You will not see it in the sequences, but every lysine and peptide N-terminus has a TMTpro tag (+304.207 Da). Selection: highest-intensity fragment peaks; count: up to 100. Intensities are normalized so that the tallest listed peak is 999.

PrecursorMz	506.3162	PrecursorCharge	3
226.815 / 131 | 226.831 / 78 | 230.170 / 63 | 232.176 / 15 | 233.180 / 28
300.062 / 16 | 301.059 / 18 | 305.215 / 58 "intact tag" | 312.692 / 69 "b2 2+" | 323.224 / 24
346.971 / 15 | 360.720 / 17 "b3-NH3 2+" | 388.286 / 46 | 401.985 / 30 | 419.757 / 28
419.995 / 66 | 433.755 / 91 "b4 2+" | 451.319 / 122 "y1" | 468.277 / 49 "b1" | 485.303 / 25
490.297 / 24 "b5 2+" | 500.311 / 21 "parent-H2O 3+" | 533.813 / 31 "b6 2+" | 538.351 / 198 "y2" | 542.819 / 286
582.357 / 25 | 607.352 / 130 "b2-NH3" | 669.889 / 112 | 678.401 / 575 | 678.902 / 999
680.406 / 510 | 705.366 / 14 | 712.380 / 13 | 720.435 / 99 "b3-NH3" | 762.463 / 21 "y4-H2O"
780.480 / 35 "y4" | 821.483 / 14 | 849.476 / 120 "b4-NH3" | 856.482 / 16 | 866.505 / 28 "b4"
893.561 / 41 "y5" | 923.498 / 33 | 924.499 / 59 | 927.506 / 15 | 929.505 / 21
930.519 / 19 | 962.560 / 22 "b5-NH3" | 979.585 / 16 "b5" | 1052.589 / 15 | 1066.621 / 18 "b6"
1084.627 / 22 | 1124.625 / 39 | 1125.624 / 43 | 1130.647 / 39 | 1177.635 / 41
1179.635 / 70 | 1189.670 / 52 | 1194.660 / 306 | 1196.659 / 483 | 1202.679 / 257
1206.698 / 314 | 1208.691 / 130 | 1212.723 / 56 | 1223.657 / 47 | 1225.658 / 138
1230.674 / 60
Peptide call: YRLELSK
Probability correct: 0.99
Also possible: -
PTMs: only the fixed ones
Elemental formula: C57[13C]14H119N13[15N]4O18
Theoretical neutral mass: 1515.9270 Da
Precursor mass error: -0.2 ppm
Cleavages seen: 6 of 6
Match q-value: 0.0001
Measured neutral mass: 1515.927 Da

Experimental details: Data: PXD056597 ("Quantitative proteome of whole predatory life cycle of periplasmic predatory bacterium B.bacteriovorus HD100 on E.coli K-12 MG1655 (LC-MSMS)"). The sample derives from Bdellovibrio bacteriovorus HD100. Experimental condition: strain: HD100 and K-12 MG1655; material: cell pellet; genotype: wild type; medium: Ca/HEPES buffer. The protein sample was treated with trypsin for digestion. The spectra were recorded on Orbitrap Fusion Lumos.